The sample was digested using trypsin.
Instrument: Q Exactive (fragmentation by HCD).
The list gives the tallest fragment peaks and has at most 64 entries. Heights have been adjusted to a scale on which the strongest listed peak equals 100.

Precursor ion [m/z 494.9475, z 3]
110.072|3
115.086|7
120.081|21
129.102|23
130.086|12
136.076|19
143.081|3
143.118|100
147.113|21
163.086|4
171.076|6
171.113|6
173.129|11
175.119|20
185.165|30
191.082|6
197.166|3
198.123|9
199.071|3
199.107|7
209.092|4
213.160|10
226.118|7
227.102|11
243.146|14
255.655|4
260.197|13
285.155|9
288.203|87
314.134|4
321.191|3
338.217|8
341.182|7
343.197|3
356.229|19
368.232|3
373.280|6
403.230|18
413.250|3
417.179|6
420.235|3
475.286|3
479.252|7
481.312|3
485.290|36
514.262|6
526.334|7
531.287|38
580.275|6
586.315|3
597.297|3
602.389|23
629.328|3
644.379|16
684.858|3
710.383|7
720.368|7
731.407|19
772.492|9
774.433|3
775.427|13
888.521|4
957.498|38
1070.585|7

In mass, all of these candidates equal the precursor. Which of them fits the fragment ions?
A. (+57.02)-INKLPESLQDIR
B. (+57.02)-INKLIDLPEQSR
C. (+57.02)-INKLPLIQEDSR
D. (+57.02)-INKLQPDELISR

A
Matches among the b and y ions: 14 for A, 8 for B, 8 for C and 8 for D.

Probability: 90%
Assignments:
143.118  a1
288.203  y2
531.287  y4
957.498  y8
175.119  y1
731.407  y6
356.229  internal NKL
403.230  y3
644.379  y5
243.146  internal NK
227.102  internal PE
198.123  b3-18^2+
285.155  b2
479.252  y8^2+
526.334  b4
1070.585  y9
199.107  internal PE-28
514.262  y4-17
171.113  b1
314.134  internal PES
209.092  internal PE-18
420.235  b7^2+
413.250  b3